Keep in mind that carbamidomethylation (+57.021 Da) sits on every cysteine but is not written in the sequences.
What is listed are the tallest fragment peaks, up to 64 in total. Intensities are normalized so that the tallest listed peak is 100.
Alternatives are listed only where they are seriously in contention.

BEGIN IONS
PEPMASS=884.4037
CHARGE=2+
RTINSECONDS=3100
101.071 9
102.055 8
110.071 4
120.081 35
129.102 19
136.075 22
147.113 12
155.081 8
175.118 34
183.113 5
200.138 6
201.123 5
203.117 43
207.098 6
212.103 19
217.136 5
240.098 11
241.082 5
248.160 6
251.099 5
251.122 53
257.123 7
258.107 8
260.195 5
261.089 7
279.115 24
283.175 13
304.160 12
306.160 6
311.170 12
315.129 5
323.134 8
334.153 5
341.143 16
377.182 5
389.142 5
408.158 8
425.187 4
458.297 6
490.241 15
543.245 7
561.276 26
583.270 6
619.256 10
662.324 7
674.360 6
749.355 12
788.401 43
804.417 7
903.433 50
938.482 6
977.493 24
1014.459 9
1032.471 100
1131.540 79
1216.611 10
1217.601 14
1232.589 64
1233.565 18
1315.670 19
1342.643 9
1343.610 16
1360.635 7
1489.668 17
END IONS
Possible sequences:
1. FMEQTVEDNLAWER 0.99
Modifications: none; Elemental formula: C77H114N20O26S; Theoretical neutral mass: 1766.7934 Da; Error: -0.3 ppm; Matched intensity: 62%; Bonds covered: 12 of 13; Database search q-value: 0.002; Source protein: Myomesin 2 (Myom2, Q14BI5); Taxon: Mus musculus; Cleavage: one end was not made by the enzyme
Fragment annotation:
  101.071 imm Q
  102.055 imm E
  120.081 imm F
  175.118 y1
  183.113 TV-H2O internal
  201.123 TV internal
  240.098 EQ-H2O internal
  251.122 a2
  258.107 EQ internal
  261.089 ME internal
  279.115 b2
  304.160 y2
  408.158 b3
  490.241 y3
  561.276 y4
  619.256 b5-H2O
  674.360 y5
  788.401 y6
  903.433 y7
  1014.459 y8-H2O
  1032.471 y8
  1131.540 y9
  1232.589 y10
  1342.643 y11-H2O
  1343.610 y11-NH3
  1360.635 y11

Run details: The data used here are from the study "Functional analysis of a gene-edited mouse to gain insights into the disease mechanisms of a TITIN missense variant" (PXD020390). The sample was sourced from Mus musculus. Conditions of this sample: material: heart. Proteins were cut into peptides with trypsin. Mass spectrometer used: Q Exactive.